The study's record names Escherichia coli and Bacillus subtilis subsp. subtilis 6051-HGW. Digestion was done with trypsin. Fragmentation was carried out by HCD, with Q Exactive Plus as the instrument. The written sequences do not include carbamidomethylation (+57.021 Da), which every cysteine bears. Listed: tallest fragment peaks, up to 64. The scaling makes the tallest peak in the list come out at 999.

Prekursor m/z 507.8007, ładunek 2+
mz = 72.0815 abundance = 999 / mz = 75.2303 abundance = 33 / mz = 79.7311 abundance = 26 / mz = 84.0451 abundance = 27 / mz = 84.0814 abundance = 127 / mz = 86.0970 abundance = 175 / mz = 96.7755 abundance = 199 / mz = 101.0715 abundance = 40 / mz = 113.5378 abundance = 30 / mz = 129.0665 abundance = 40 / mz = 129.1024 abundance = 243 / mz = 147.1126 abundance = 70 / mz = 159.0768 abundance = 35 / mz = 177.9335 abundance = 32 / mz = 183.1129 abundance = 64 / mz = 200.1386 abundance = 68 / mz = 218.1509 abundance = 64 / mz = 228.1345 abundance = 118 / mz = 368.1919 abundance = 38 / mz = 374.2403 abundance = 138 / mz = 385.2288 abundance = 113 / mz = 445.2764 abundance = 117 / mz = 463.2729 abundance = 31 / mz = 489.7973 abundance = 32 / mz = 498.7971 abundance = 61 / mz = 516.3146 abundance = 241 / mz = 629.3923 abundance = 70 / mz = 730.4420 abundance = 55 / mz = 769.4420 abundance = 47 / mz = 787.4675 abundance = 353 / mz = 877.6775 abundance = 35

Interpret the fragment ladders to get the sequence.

With a charge of 2+, the precursor at m/z 507.8007 amounts to 1013.587 Da as a neutral molecule.

The y ladder begins at 19.018 (water plus a proton) and is read from the C-terminus:
y1 147.1126: +128.0948 = K
y2 218.1509: +71.0383 = A
y 374.2403: +156.0894 = possibly R, or G + V
y 445.2764: +71.0361 = A
y 516.3146: +71.0382 = A
y 629.3923: +113.0777 = L/I
y 730.4420: +101.0497 = T
y 787.4675: +57.0255 = G
The last y ion falls 227.13 short of MH+, which corresponds to possibly A + R, or L/I + N, or Q + V

b ladder as read from the N-terminus, with a proton (1.007) as the base:
b 129.0665: +128.0592 = possibly Q, or A + G
b 228.1345: +99.0680 = V

Partial sequence: <128.0592>VGTLAA<156.0894>AK. L = Leu or Ile.

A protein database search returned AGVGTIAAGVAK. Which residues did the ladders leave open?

128.0592 Da is AG, whose residues add up to 128.059.
156.0894 Da is GV, whose residues add up to 156.090.
Calculated mass 1013.587 Da; observed 1013.587 Da.

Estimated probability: 99%
Fragment annotation: immonium V 72.08; immonium K-NH3 84.08; immonium L/I 86.10; a_2 101.07; b_2 129.07; y_1-H2O 129.10; y_1 147.11; internal GT 159.08; a_3 200.14; y_2 218.15; b_3 228.13; b_5-H2O 368.19; y_4 374.24; y_9-H2O^2+ 385.23; y_5 445.28; y_11-H2O^2+ 463.27; precursor-H2O^2+ 498.80; y_6 516.31; y_7 629.39; y_8 730.44; y_9 787.47